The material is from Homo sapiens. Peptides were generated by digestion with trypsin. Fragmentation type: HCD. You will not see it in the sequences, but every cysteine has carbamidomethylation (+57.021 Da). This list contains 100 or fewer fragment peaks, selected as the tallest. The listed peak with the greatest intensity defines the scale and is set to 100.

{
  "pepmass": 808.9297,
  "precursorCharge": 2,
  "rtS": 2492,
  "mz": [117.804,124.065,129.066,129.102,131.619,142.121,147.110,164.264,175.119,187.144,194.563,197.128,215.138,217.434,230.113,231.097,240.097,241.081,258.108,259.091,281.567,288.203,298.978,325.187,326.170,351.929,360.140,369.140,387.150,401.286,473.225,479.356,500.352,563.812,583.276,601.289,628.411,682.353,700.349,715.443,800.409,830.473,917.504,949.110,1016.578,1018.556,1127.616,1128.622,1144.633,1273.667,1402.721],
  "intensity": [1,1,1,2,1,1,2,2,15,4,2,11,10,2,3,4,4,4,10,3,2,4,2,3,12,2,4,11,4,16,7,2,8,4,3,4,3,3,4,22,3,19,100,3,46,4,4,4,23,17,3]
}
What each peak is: 175.12 [y1], 187.14 [a2], 197.13 [b2-H2O], 215.14 [b2], 230.11 [internal-EQ-CO], 231.10 [internal-TQ[Deamidated]], 240.10 [internal-EQ-H2O], 241.08 [internal-Q[Deamidated]E-H2O], 258.11 [internal-EQ], 259.09 [internal-Q[Deamidated]E], 288.20 [y2], 326.17 [b3-H2O], 360.14 [internal-TQ[Deamidated]E], 369.14 [internal-Q[Deamidated]EQ-H2O], 387.15 [internal-Q[Deamidated]EQ], 401.29 [y3], 473.23 [b4], 500.35 [y4], 563.81 [y10-H2O^2], 583.28 [b5-H2O], 601.29 [b5], 628.41 [y5], 682.35 [b6-H2O], 700.35 [b6], 715.44 [y6], 800.41 [precursor-NH3^2], 830.47 [y7], 917.50 [y8], 1016.58 [y9], 1127.62 [y10-NH3], 1128.62 [y10-NH3+i], 1144.63 [y10], 1273.67 [y11], 1402.72 [y12]
Leading candidate: LTQ[Deamidated]EQVSDSQVLIR, 99%
PTMs: deamidation on Q3
Calculated monoisotopic mass: 1615.8417 Da
Precursor mass error: +1.9 ppm
Explained intensity: 92%
Protein match: ER membrane protein complex subunit 3 (EMC3, Q9P0I2)
Location: 44-57
Organism: Homo sapiens
Measured neutral mass: 1615.845 Da